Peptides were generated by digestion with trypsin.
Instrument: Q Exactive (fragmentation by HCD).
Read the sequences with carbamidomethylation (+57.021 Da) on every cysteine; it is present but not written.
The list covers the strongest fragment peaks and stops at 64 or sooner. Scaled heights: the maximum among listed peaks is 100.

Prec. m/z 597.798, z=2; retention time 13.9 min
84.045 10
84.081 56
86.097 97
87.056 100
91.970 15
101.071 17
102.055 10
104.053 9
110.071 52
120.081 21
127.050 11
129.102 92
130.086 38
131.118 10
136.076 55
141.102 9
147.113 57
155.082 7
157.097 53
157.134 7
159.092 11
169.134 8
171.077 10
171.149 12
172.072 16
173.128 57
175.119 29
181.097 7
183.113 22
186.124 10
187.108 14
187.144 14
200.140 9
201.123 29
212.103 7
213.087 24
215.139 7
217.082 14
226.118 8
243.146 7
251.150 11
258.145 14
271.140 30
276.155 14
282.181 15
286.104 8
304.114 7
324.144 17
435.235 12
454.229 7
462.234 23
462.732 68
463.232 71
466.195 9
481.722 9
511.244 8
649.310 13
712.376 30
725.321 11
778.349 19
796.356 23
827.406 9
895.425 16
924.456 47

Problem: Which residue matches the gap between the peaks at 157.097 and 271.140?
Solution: The distance between the peaks is 114.043, which fits the residue mass of asparagine (N), 114.043.

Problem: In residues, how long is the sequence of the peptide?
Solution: The peptide has 10 residues.

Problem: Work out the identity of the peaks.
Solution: 147.113: y1+; 276.155: y2+; 462.234: y3+; 712.376: y5+; 827.406: y6+; 924.456: y7+; 462.732: y7++; 157.097: b2+; 271.140: b3+; 130.086: y1-NH3+; 258.145: y2-H2O+; 511.244: y8-NH3++; 466.195: b5-NH3+; 129.102: a2+; 243.146: a3+; 172.072: int(GN); 212.103: int(NP); 213.087: int(PD); 251.150: int(IH); 324.144: int(HW); 463.232: int(PDIH); 649.310: int(PDIHW); 778.349: int(PDIHWE); 84.045: E-H2O immonium; 84.081: K-NH3 immonium; 86.097: L/I immonium; 87.056: N immonium; 102.055: E immonium; 110.071: H immonium; 159.092: W immonium

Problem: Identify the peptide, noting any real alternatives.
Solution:
- VGNPDIHWEK, confident

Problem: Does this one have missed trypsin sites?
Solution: There are none.

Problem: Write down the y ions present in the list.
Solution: y1, y2, y3, y5, y6 and y7.

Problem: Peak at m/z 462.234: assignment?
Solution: For m/z 462.234, the assignment is y3+: the last 3 residues (WEK), charge 1+.

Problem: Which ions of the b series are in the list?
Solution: b2 and b3.